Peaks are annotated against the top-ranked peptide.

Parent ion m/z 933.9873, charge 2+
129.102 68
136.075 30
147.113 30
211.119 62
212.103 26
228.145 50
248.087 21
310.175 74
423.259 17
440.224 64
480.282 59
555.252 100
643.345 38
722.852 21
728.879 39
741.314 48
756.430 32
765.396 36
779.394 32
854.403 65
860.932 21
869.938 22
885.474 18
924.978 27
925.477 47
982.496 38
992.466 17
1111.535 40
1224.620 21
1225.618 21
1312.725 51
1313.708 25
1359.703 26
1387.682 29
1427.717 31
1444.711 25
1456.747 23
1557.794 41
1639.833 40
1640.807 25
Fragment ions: 147.113 y(1), 310.175 y(2), 423.259 y(3), 480.282 y(4), 643.345 y(5), 756.430 y(6), 885.474 y(7), 1312.725 y(11), 1639.833 y(14), 228.145 b(2), 440.224 b(4), 555.252 b(5), 741.314 b(7), 854.403 b(8), 982.496 b(9), 1111.535 b(10), 1224.620 b(11), 1387.682 b(12), 1444.711 b(13), 722.852 b(13)^2, 1557.794 b(14), 779.394 b(14)^2, 860.932 b(15)^2, 129.102 y(1)-H2O, 211.119 b(2)-NH3, 924.978 prec-H2O^2, 925.477 prec-NH3^2, 136.075 Imm-Y, 1225.618 b(11) isotope
Putative peptide: ARPDDGELKELYGLYK
Probability: 0.99
Modified residues: none
Elemental formula: C84H131N21O27
Error: +4.1 ppm
Backbone bonds with an ion: 12 of 15
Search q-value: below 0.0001
Stretches of unproven order: A1-R2, P3-D4, G6-E7

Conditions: The study's record names Macaca mulatta and Rattus norvegicus. Conditions of this sample: material: dorsolateral prefrontal cortex; time: 28.6 years of age; age group: aged; extract: heat-stable fraction, total lysate (unenriched). Digestion: trypsin. Spectra were acquired on Q Exactive.